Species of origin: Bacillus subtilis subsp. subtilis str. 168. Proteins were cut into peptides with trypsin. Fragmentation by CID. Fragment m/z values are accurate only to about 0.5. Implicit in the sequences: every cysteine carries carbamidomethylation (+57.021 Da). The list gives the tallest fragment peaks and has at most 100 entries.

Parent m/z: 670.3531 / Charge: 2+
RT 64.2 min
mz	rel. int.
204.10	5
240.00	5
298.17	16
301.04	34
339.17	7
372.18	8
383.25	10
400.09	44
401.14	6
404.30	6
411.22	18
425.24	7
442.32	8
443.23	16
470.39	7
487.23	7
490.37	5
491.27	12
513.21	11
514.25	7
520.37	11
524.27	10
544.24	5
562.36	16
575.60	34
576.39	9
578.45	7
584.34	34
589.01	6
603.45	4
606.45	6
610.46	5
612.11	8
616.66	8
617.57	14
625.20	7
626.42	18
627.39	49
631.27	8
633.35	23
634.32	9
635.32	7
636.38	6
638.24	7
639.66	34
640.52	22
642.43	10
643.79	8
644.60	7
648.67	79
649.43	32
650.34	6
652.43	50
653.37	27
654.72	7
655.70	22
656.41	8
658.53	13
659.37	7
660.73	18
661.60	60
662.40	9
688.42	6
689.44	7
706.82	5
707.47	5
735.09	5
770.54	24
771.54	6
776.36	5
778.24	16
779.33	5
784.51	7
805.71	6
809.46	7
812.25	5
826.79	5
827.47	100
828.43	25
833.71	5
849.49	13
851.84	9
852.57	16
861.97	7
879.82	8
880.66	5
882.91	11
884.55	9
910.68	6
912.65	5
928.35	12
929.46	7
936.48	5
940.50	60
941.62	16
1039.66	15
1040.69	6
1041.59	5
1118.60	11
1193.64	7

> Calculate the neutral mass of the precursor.
First m/z − 1.00728, then × 2: 1338.692 Da.

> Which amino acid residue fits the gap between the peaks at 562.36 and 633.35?
Observed difference: 70.99. Matching residue: alanine (A). Residue mass: 71.04.

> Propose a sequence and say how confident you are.
(carb)-EQVIGHAASSLGK - highly likely

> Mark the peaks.
204.10 y2 | 301.04 b2 | 372.18 a3 | 383.25 b3-NH3 | 400.09 b3 | 401.14 b3 isotope | 404.30 y4 | 491.27 y5 | 513.21 b4 | 520.37 y11 2+ | 544.24 y6-H2O | 562.36 y6 | 584.34 y12 2+ | 633.35 y7 | 634.32 y7 isotope | 661.60 precursor-H2O 2+ | 689.44 b6-H2O | 707.47 b6 | 770.54 y8 | 771.54 y8 isotope | 778.24 b7 | 779.33 b7 isotope | 809.46 y9-H2O | 827.47 y9 | 828.43 y9 isotope | 849.49 b8 | 936.48 b9 | 940.50 y10 | 941.62 y10 isotope | 1039.66 y11 | 1040.69 y11 isotope | 1118.60 b11-H2O | 1193.64 b12

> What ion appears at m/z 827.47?
What appears at m/z 827.47 is y9, namely the last 9 residues (GHAASSLGK), charge 1+.

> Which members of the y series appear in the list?
y2, y4, y5, y6, y7, y8, y9, y10, y11 and y12.

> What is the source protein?
Putative endonuclease MutS2 (mutSB, P94545), residues 16 to 28.

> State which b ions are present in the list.
b2, b3, b4, b6, b7, b8, b9 and b12.